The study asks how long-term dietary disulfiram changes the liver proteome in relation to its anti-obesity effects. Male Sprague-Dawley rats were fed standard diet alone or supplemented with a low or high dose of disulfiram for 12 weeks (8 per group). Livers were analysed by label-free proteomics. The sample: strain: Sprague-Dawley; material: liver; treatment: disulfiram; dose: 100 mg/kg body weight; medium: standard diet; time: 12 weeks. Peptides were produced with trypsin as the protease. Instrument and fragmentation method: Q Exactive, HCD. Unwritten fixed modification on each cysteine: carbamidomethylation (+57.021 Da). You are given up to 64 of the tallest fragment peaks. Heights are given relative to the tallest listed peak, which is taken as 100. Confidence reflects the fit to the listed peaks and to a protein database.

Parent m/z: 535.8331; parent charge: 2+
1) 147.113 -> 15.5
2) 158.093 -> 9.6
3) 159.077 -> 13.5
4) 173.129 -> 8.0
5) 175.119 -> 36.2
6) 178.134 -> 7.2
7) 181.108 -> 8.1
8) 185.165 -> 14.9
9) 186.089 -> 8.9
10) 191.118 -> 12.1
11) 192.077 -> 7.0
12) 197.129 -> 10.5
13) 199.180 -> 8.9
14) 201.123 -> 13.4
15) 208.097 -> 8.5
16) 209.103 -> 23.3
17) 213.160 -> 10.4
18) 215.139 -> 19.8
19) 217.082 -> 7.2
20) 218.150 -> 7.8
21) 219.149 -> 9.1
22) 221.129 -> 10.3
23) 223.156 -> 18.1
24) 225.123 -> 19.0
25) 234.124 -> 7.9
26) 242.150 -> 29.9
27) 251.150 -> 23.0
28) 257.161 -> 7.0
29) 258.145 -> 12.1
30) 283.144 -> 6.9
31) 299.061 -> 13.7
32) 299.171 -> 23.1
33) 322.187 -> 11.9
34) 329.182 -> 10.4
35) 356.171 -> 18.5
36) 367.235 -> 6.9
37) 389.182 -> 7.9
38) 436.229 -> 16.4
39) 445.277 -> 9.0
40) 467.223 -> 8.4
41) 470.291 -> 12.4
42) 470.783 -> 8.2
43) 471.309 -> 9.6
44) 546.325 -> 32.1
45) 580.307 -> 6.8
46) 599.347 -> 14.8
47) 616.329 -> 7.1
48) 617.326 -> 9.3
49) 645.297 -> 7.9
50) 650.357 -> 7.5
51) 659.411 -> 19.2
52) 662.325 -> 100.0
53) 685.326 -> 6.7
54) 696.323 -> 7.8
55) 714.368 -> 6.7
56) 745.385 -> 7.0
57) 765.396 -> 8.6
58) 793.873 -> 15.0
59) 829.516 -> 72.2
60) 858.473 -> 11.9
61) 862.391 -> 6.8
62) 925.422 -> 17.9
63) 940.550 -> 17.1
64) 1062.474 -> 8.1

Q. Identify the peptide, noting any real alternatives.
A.
#1 IQGLITNLAK: confident, 99%

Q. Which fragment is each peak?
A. y1 = 147.11, y2 = 218.15, y4 = 445.28, y5 = 546.33, y6 = 659.41, y8 = 829.52, b2 = 242.15, b3 = 299.17, y2-NH3 = 201.12, y9-NH3 = 940.55, b2-NH3 = 225.12, internal ITN = 329.18

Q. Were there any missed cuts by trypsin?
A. No missed sites.

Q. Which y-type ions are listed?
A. y1, y2, y4, y5, y6 and y8.